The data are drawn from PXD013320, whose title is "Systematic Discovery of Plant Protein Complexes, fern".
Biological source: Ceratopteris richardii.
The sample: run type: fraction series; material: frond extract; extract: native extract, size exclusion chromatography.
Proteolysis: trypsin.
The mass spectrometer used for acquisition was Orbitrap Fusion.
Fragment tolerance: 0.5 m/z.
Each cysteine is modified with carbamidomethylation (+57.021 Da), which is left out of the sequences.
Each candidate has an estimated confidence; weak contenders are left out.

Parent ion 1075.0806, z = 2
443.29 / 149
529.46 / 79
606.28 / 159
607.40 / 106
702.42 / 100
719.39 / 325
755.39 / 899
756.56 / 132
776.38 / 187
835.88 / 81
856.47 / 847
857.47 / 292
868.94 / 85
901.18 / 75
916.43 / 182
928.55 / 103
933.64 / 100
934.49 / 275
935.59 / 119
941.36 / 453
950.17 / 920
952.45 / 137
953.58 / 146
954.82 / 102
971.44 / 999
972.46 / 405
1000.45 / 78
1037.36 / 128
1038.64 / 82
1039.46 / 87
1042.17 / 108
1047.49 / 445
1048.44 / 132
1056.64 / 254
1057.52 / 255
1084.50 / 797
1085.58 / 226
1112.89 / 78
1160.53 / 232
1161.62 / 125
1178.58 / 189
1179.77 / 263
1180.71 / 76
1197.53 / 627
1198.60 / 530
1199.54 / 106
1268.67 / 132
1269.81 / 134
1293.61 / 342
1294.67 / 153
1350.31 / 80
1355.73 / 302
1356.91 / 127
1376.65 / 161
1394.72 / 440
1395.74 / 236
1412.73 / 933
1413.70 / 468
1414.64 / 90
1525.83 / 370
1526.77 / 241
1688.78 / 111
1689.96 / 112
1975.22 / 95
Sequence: SYPIYIGSALLDTPELLQR
Confidence in the match: 99%
Mods: none
Elemental formula: C99H157N23O30
Precursor error: -0.0 ppm
Cleavages seen: 12 of 18
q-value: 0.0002
Protein match: 3-dehydroquinate synthase, chloroplastic (KP509_12G093200, A0A8T2TL65)
Position in protein: 92-110
Species: Ceratopteris richardii
Precursor neutral mass: 2148.147 Da
Order not shown by the fragments: S1-Y2, P3-I4, P14-E15, L16-R19
Peak labels:
m/z 529.46: y4
m/z 755.39: y6
m/z 856.47: y7
m/z 971.44: y8
m/z 1084.50: y9
m/z 1197.53: y10
m/z 1268.67: y11
m/z 1355.73: y12
m/z 1412.73: y13
m/z 1525.83: y14
m/z 1688.78: y15
m/z 950.17: y17^2
m/z 952.45: b9
m/z 1178.58: b11
m/z 1293.61: b12
m/z 1394.72: b13
m/z 835.88: y15-H2O^2
m/z 443.29: b4-H2O
m/z 606.28: b5-H2O
m/z 719.39: b6-H2O
m/z 776.38: b7-H2O
m/z 934.49: b9-H2O
m/z 1047.49: b10-H2O
m/z 1160.53: b11-H2O
m/z 1376.65: b13-H2O
m/z 756.56: y6 isotope
m/z 857.47: y7 isotope
m/z 935.59: b9-H2O isotope
m/z 972.46: y8 isotope
m/z 1048.44: b10-H2O isotope
m/z 1085.58: y9 isotope
m/z 1161.62: b11-H2O isotope
m/z 1198.60: y10 isotope
m/z 1294.67: b12 isotope
m/z 1356.91: y12 isotope
m/z 1413.70: y13 isotope
m/z 1526.77: y14 isotope
m/z 1689.96: y15 isotope